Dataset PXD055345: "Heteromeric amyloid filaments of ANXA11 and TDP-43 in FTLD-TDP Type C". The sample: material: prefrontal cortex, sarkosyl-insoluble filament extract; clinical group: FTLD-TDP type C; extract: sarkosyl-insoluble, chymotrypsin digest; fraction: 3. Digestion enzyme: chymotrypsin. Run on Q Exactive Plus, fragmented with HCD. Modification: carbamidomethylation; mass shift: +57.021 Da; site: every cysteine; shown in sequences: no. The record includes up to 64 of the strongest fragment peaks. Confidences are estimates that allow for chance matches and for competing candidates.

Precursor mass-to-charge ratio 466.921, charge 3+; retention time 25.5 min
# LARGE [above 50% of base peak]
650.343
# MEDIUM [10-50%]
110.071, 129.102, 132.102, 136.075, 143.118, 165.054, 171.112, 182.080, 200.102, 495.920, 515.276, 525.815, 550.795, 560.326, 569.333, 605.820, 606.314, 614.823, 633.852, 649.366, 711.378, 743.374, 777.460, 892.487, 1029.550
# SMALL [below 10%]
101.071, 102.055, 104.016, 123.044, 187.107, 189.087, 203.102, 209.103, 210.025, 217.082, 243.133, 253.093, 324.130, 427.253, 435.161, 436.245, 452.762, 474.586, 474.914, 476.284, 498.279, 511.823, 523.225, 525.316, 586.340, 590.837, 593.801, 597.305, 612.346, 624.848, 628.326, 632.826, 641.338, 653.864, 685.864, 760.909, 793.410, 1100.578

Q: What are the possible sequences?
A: VAQAHDKPRYTL, near certain, 99%

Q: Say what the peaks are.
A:
ion	m/z
Q immonium	101.071
H immonium	110.071
y(1)	132.102
Y immonium	136.075
a(2)	143.118
b(2)	171.112
internal AQ	200.102
internal AH	209.103
internal HD	253.093
internal AHD	324.130
y(8)²⁺	515.276
y(9)²⁺	550.795
y(10)-H2O²⁺	605.820
y(10)-NH3²⁺	606.314
y(10)²⁺	614.823
y(11)-H2O²⁺	641.338
y(5)	649.366
y(11)²⁺	650.343
y(6)	777.460
y(7)	892.487
y(8)	1029.550
y(9)	1100.578

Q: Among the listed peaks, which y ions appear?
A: y1, y5, y6, y7, y8, y9, y10 and y11.